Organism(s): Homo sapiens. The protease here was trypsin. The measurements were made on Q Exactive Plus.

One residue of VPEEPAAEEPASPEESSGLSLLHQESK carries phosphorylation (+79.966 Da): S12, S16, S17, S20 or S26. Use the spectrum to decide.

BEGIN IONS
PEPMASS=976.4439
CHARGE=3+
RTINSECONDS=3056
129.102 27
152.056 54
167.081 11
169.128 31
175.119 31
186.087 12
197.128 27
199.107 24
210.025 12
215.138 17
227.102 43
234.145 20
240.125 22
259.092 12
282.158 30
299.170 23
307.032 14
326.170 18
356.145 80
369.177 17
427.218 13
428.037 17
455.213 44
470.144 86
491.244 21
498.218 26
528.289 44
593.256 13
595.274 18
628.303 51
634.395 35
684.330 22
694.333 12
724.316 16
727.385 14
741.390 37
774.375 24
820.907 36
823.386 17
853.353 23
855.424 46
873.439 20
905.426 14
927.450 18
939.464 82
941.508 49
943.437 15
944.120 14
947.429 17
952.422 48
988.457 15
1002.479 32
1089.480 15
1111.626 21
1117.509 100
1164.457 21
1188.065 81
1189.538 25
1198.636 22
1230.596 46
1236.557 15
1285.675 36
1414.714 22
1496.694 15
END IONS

The modification is assigned to S12: VPEEPAAEEPAS(+79.97)PEESSGLSLLHQESK. Fits S12, not S16: y15^2 at 820.907, y12 at 1285.675 and y13 at 1414.714. Agreement with y15^2 at 820.907, y11 at 1198.636 and y12 at 1285.675 is found for S12 but not for S17. The evidence from y15^2 at 820.907, y8 at 941.508 and y12 at 1285.675 fits S12 and not S20.

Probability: 99%
Ions assigned:
129.102: y1-H2O
197.128: b2
199.107: internal PE-CO
227.102: internal PE
234.145: y2
259.092: internal EE
326.170: b3
356.145: internal PEE
369.177: internal EPAA
427.218: a4
455.213: b4
491.244: y4
498.218: internal PAAEE
595.274: internal PEEPAA
628.303: y5
694.333: b7
741.390: y6
820.907: y15^2
823.386: b8
855.424: y16-H3PO4^2
939.464: y18-H3PO4^2
941.508: y8
952.422: b9
988.457: y18^2
1111.626: y10
1117.509: y20^2
1188.065: y23-H3PO4^2
1189.538: b12-H3PO4
1198.636: y11
1285.675: y12
1414.714: y13